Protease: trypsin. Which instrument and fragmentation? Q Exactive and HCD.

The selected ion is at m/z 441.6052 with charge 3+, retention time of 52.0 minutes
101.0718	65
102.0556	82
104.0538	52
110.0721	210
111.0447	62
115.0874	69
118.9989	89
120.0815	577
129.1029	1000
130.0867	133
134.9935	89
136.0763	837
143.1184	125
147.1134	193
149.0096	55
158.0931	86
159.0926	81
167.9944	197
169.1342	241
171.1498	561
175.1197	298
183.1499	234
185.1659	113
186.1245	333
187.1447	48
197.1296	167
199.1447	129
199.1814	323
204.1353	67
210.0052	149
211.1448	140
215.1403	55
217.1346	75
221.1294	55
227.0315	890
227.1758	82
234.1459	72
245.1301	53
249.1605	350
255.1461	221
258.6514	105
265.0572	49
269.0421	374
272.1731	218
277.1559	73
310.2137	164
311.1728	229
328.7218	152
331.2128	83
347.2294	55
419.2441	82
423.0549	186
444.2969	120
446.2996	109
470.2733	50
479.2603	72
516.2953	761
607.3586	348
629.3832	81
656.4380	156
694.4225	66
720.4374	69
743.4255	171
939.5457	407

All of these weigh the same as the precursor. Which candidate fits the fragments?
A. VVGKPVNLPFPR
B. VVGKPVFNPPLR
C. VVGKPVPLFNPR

A, which is VVGKPVNLPFPR.

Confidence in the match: secure, 99%
Fragment annotation:
imm(F) 120.0815
y(1)-NH3 158.0931
a(2) 171.1498
y(1) 175.1197
b(2) 199.1447
y(2)-NH3 255.1461
y(4)++ 258.6514
y(2) 272.1731
internal-PVN 311.1728
y(3) 419.2441
y(8)++ 470.2733
y(4) 516.2953
y(5) 629.3832
b(7) 694.4225
y(6) 743.4255
y(8) 939.5457